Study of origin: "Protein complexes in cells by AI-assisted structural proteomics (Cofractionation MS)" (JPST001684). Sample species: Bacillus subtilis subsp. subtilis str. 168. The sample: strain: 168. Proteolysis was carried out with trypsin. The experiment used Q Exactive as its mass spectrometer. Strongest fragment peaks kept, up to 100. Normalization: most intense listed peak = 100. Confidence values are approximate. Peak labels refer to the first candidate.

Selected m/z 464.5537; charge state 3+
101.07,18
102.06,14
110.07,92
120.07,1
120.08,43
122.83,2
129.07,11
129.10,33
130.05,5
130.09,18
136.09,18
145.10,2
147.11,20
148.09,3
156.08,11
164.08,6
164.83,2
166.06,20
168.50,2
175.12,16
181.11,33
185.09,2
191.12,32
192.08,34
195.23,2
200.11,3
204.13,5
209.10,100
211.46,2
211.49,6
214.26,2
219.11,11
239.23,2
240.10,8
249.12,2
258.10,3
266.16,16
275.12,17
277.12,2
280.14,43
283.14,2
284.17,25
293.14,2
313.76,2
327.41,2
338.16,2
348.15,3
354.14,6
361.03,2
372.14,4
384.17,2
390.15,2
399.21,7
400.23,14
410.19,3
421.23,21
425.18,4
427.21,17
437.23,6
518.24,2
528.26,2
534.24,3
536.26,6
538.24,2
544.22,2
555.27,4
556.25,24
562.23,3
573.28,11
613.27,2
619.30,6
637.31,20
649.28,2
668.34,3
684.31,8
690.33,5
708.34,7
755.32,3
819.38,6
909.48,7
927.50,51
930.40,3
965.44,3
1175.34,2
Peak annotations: 147.11 -> y1 +K, 284.17 -> y2 +H, 421.23 -> y3 +H, 536.26 -> y4 +D, 637.31 -> y5 +T, 708.34 -> y6 +A, 965.44 -> y8 +EQ, 209.10 -> b2 +AH, 280.14 -> b3 +A, 427.21 -> b4 +F, 556.25 -> b5 +E, 684.31 -> b6 +Q, 129.10 -> y1-18, 130.09 -> y1-17, 266.16 -> y2-18, 518.24 -> y4-18, 619.30 -> y5-18, 690.33 -> y6-18, 819.38 -> y7-17, 410.19 -> y7-17^2, 538.24 -> b5-18, 181.11 -> a2, 399.21 -> a4, 528.26 -> a5, 191.12 -> internal AF-28, 219.11 -> internal AF, 249.12 -> internal FE-28, 275.12 -> internal HH, 277.12 -> internal FE, 348.15 -> internal AFE, 354.14 -> internal TDH, 390.15 -> internal DHH, 425.18 -> internal ATDH, 101.07 -> Q immonium, 102.06 -> E immonium, 110.07 -> H immonium, 120.08 -> F immonium
Potential peptides:
- AHAFEQATDHHK [99%]
Calculated mass: 1390.6378 Da | Precursor mass error: +1.0 ppm | Intensity explained: 69% | Backbone bonds with an ion: 10 of 11 | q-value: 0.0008 | Protein: Glutamyl-tRNA(Gln) amidotransferase subunit A (gatA, O06491) | Position in protein: 469-480 | Precursor neutral mass: 1390.639 Da | Termini: one end was not made by the enzyme | Order taken from the database: A1-H2